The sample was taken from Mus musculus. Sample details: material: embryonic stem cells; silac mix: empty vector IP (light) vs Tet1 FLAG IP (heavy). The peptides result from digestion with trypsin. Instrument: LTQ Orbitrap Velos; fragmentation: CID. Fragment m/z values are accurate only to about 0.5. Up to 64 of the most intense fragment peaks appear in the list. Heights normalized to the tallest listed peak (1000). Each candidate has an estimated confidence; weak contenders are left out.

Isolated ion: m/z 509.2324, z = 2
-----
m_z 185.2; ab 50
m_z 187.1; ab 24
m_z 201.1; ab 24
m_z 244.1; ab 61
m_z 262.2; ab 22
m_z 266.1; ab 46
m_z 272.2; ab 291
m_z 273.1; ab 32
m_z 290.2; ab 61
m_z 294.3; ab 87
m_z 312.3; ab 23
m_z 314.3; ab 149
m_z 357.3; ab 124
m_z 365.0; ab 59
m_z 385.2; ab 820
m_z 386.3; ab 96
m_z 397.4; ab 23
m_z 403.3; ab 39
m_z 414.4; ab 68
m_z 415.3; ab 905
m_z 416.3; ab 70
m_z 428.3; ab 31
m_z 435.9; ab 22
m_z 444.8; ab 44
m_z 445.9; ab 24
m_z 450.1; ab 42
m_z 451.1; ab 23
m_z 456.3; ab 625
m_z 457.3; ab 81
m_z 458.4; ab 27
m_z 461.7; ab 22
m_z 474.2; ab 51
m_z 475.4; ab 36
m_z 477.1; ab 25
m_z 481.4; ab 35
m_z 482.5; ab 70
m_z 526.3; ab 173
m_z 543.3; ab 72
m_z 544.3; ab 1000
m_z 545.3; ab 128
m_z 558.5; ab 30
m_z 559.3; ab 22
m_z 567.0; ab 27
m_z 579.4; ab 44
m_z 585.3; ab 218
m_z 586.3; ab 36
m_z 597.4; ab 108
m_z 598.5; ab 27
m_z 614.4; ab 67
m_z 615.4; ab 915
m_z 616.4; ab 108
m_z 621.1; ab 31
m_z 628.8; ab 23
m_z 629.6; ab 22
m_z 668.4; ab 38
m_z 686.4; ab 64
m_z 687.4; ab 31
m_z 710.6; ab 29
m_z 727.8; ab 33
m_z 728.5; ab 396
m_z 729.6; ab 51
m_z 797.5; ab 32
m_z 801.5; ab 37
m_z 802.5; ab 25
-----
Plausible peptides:
1. EC(cam)LAETER(+10) [99%]
Molecular formula: C33[13C]6H66N8[15N]4O17S
Precursor mass error: +3.0 ppm
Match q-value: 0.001
Matched peaks:
- y4, 544.3
- y5, 615.4
- y3, 415.3
- b3-H2O, 385.2
- b4-H2O, 456.3
- y6, 728.5
- b2-H2O, 272.2
- b5-H2O, 585.3
- y4-H2O, 526.3
- y2, 314.3
- y4 M+1, 545.3
- y5-H2O, 597.4
- y5 M+1, 616.4
- b3-H2O M+1, 386.3
- b4-H2O M+1, 457.3
- y3 M+1, 416.3
- b6-H2O, 686.4
- b2, 290.2
- y6 M+1, 729.6
- b4, 474.2
- y1, 185.2
- b3, 403.3
- b5-H2O M+1, 586.3
- b6-H2O M+1, 687.4
- y6-H2O, 710.6
- y5-H2O M+1, 598.5
- a2, 262.2